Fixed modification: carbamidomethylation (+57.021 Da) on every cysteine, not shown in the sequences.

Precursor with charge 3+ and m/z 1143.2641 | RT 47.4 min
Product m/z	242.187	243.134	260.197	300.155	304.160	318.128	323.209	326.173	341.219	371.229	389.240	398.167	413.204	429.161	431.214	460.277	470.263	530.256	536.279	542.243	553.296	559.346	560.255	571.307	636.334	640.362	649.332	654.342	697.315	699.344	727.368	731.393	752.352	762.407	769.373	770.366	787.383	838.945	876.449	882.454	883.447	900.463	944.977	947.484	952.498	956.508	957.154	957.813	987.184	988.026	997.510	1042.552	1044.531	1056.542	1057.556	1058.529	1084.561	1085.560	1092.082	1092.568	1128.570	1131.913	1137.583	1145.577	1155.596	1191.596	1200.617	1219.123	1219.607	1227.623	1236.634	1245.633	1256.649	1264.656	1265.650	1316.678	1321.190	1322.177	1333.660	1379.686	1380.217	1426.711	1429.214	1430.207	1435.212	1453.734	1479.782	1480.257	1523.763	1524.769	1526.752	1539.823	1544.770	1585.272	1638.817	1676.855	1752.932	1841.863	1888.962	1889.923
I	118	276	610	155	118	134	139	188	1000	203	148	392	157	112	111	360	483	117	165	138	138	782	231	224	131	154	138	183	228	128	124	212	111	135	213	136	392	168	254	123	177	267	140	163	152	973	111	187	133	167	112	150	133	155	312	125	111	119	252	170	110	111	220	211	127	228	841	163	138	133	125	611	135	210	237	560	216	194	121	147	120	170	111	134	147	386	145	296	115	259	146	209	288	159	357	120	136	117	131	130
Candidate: NLLETTDLKPSEVVHLNAHATSTPQGDVAEIK - 0.99
PTMs: none
Monoisotopic mass: 3426.7631 Da
Bonds covered: 20 of 31
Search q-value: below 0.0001
Peak assignments: y2-H2O (242.19), int(LE) (243.13), y2 (260.20), int(VAE) (300.16), int(TTD) (318.13), b3-H2O (323.21), b3 (341.22), y3-H2O (371.23), y3 (389.24), int(PQGD) (398.17), int(PSEV) (413.20), int(TTDL) (431.21), y4 (460.28), b4 (470.26), b5-H2O (553.30), y5 (559.35), b5 (571.31), int(PSEVVH) (649.33), b6-H2O (654.34), y14^2+ (727.37), y7 (731.39), b7-H2O (769.37), b7-NH3 (770.37), b7 (787.38), b15^2+ (838.95), y17^2+ (876.45), b8-H2O (882.45), b8-NH3 (883.45), b8 (900.46), y18^2+ (944.98), b17^2+ (952.50), y9 (956.51), b18^2+ (988.03), b19^2+ (1056.54), y10 (1057.56), b20^2+ (1092.08), precursor-NH3^3+ (1137.58), y23-H2O^2+ (1191.60), y23^2+ (1200.62), y12-H2O (1227.62), b23^2+ (1236.63), y12 (1245.63), y24^2+ (1264.66), y13 (1316.68), y25^2+ (1321.19), b27-NH3^2+ (1426.71), y27^2+ (1429.21), b27^2+ (1435.21), y14 (1453.73), y28^2+ (1479.78), y15 (1524.77), b14 (1539.82), y16 (1638.82), b15 (1676.86), y18 (1888.96)

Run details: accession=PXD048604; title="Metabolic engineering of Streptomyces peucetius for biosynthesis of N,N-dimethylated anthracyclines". Species: Streptomyces peucetius subsp. caesius. Proteolytic enzyme: trypsin. The spectra come from Q Exactive HF, and fragmentation was by HCD.